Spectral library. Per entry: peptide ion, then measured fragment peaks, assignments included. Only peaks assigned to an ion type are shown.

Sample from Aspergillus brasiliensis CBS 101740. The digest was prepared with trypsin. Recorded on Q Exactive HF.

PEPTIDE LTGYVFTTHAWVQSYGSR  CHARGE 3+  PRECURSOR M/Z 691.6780
<pre>
- 175.118 10 [y1]
- 187.144 92 [a2]
- 193.097 26 [internal GY-CO]
- 197.128 18 [b2-H2O]
- 209.102 14 [internal HA]
- 215.139 42 [b2]
- 221.092 18 [internal GY]
- 239.113 13 [internal TH]
- 254.149 36 [b3-H2O]
- 320.160 18 [internal GYV]
- 322.140 44 [internal TGY]
- 569.265 32 [y5]
- 595.783 32 [y10++]
- 646.308 14 [y11++]
- 697.326 61 [y6]
- 770.365 42 [y13++]
- 770.866 44 [y13++ isotope]
- 796.393 57 [y7]
- 819.890 16 [y14++]
- 820.398 25 [y14++ isotope]
- 929.946 32 [y16++]
- 980.462 17 [y17++]
- 980.964 26 [y17++ isotope]
- 982.470 97 [y8]
- 1053.513 100 [y9]
- 1190.563 64 [y10]
- 1291.609 42 [y11]
- 1392.661 38 [y12]
- 1539.718 31 [y13]
</pre>
Conf.: 0.99

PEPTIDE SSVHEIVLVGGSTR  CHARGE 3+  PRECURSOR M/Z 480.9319
<pre>
- 175.118 16 [y1]
- 420.219 8 [y4]
- 477.242 100 [y5]
- 540.240 26 [b5]
- 576.307 32 [y6]
- 653.318 26 [b6]
- 752.389 29 [b7]
- 865.468 11 [b8]
</pre>
Conf.: 0.99